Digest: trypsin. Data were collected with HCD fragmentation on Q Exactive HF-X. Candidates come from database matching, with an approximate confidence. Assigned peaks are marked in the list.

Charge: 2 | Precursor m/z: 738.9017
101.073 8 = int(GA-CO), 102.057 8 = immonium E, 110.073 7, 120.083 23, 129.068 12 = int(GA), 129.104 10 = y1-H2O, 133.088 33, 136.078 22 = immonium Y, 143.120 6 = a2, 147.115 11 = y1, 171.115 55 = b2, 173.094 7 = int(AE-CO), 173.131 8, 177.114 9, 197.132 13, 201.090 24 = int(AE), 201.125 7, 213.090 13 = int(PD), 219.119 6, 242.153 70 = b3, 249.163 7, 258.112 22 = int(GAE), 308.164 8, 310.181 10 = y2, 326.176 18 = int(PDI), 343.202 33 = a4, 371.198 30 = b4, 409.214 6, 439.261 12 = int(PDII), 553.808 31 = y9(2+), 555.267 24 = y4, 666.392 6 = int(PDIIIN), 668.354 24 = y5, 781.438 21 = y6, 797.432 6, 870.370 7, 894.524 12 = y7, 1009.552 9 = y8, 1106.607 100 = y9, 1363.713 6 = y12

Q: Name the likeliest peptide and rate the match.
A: {"LGAEPDIIINMYK": "90%", "LGAEPDILINMYK": "5%"}